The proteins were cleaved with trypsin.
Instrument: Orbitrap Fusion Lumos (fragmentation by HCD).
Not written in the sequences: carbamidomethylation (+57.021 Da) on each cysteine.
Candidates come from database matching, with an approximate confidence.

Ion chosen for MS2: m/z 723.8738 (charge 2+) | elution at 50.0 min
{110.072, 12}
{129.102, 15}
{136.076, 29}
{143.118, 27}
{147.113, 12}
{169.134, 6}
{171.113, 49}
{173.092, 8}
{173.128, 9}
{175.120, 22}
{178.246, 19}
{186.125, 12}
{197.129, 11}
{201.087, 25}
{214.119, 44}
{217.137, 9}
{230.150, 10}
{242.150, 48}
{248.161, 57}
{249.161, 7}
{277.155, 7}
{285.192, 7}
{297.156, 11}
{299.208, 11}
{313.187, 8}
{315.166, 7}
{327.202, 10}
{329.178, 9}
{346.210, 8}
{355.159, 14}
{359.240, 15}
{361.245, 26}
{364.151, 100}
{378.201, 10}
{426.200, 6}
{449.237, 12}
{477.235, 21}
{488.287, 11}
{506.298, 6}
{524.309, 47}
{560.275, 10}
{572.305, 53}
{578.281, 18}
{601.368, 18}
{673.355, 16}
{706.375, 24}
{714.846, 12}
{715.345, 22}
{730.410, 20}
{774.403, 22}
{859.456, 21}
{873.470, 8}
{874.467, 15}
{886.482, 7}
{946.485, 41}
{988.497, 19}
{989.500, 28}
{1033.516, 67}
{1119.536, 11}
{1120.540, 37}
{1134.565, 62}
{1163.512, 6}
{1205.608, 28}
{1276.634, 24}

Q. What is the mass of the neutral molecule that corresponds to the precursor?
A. It is 1445.733 Da, since (m/z − 1.00728) × 2 gives that value.

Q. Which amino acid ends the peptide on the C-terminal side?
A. Arginine (R)

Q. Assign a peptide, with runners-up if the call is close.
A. VAAATSSEELEALR (prob. 0.99)

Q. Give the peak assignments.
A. 1033.516 is y9, 1134.565 is y10, 171.113 is b2, 242.150 is b3, 946.485 is y8, 1205.608 is y11, 143.118 is a2, 1276.634 is y12, 175.120 is y1, 859.456 is y7, 730.410 is y6, 601.368 is y5, 359.240 is y3, 488.287 is y4, 313.187 is b4, 285.192 is a4, 315.166 is internal AAAT
Likely also present: GGVIMDVTTPEQAK, charge 2, m/z 723.37; its peaks: 147.113 is y1, 214.119 is b3, 327.202 is b4, 346.210 is y3, 572.305 is y5, 673.355 is y6, 774.403 is y7, 873.470 is y8, 988.497 is y9, 1119.536 is y10